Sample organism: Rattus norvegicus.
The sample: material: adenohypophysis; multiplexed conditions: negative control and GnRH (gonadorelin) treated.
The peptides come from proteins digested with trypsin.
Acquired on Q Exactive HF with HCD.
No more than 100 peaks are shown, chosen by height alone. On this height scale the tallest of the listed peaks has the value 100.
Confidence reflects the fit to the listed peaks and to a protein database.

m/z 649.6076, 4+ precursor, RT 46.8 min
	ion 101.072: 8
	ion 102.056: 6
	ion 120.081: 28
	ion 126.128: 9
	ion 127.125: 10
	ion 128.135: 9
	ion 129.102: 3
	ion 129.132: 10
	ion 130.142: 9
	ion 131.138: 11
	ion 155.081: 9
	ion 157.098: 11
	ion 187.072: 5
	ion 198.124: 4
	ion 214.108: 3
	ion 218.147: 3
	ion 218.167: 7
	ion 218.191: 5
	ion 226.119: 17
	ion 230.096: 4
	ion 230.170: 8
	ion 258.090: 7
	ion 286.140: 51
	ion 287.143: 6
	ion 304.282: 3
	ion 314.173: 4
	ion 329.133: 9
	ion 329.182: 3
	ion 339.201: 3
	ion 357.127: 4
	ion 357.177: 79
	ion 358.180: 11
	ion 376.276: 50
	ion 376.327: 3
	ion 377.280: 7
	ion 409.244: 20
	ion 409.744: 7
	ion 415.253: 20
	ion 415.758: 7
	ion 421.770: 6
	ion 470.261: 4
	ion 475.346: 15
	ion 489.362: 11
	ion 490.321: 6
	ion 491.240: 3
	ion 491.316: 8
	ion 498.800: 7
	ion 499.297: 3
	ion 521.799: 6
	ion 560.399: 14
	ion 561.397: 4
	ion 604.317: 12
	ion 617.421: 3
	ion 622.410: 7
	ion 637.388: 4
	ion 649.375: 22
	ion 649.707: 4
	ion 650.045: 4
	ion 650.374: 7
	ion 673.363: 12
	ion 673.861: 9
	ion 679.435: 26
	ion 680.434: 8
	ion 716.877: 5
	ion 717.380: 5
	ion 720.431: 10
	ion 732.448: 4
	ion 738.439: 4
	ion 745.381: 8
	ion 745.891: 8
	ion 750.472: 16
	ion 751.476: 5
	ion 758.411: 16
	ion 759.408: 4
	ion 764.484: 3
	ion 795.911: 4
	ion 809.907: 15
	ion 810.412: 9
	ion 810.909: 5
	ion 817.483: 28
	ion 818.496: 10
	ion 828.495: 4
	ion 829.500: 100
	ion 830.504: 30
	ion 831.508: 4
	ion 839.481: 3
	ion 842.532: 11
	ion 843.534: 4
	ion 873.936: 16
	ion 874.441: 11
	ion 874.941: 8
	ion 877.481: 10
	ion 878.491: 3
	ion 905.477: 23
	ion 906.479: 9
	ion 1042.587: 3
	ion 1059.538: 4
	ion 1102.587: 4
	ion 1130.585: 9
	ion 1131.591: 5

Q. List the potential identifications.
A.
1. (tmt)-RPWLVDYGESGEQVAGFVK(tmt): confident, 99%

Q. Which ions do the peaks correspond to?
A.
- 101.072: Q immonium
- 102.056: E immonium
- 120.081: F immonium
- 126.128: reporter ion
- 127.125: reporter ion
- 128.135: reporter ion
- 129.132: reporter ion
- 130.142: reporter ion
- 131.138: reporter ion
- 230.170: tag ion
- 357.177: internal EQV
- 358.180: internal EQV iso1
- 376.276: y(1)
- 377.280: y(1) iso1
- 475.346: y(2)
- 498.800: b(6)^2
- 499.297: b(6)^2 iso1
- 622.410: y(3)
- 673.363: b(9)^2
- 673.861: b(9)^2 iso1
- 679.435: y(4)
- 680.434: y(4) iso1
- 716.877: b(10)^2
- 717.380: b(10)^2 iso1
- 745.381: b(11)^2
- 750.472: y(5)
- 751.476: y(5) iso1
- 764.484: b(4)-H2O
- 809.907: b(12)^2
- 810.412: b(12)^2 iso1
- 810.909: b(12)^2 iso2
- 873.936: b(13)^2
- 874.441: b(13)^2 iso1
- 874.941: b(13)^2 iso2

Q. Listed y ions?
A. y1, y2, y3, y4 and y5.

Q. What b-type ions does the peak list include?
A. b6, b9, b10, b11, b12 and b13.